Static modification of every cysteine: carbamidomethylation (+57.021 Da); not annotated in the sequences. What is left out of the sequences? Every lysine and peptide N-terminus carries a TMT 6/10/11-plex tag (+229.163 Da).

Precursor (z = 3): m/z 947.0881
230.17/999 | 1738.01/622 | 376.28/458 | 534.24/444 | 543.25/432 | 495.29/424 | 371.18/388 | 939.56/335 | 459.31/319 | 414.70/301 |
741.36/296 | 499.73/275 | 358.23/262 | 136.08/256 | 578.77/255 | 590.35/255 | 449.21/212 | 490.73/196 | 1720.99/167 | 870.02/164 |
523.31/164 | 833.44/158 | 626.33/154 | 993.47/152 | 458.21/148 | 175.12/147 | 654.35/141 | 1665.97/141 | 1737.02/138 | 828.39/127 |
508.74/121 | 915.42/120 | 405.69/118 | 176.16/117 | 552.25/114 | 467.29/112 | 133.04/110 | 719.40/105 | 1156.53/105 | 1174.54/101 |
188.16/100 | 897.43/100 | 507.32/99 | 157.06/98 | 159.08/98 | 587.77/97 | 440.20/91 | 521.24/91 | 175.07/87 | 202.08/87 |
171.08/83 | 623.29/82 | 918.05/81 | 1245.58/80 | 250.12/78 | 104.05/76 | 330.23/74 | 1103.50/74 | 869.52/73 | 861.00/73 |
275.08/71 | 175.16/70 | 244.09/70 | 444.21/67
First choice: QHMDSSTSAASSSNYCNQMM(+15.99)K
Conf.: fair
Close rivals: QHMDSSTSAASSSNYCNQM(+15.99)MK [speculative]
These differ only in where the modification sits.
Observed mass: 2838.242 Da
What each peak is for the leading candidate:
m/z 104.05: immonium M
m/z 133.04: immonium C(cam)
m/z 136.08: immonium Y
m/z 157.06: internal SS-H2O
m/z 159.08: internal SA
m/z 175.07: internal SS
m/z 202.08: internal SN
m/z 230.17: tag ion
m/z 275.08: internal CN
m/z 330.23: a1
m/z 358.23: b1
m/z 371.18: b4 2+
m/z 376.28: y1
m/z 405.69: b5-H2O 2+
m/z 414.70: b5 2+
m/z 449.21: b6-H2O 2+
m/z 458.21: b6 2+
m/z 459.31: y2-CH4SO
m/z 467.29: a2
m/z 495.29: b2
m/z 499.73: b7-H2O 2+
m/z 508.74: b7 2+
m/z 523.31: y2
m/z 543.25: b8-H2O 2+
m/z 552.25: b8 2+
m/z 578.77: b9-H2O 2+
m/z 587.77: b9 2+
m/z 590.35: y3-CH4SO
m/z 623.29: b10 2+
m/z 626.33: b3
m/z 654.35: y3
m/z 741.36: b4
m/z 828.39: b5
m/z 915.42: b6
m/z 1103.50: b8
m/z 1156.53: b9-H2O
m/z 1174.54: b9
m/z 1245.58: b10

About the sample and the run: Sample organism: Mus musculus. 4xS1m aptamer RNA affinity pulldown from cryomilled lysates, RNase A elution, reduction/alkylation, trypsin digestion, C18 desalting, TMT 6plex labelling; nano-UPLC C18 180 min gradient, Orbitrap Elite data-dependent top-15 HCD. Sample conditions: strain: C3H/10T1/2; material: cell lysate; extract: 4xS1m aptamer RNA pulldown, RNase A eluate. For digestion, trypsin was used. Measured on LTQ Orbitrap Elite (HCD).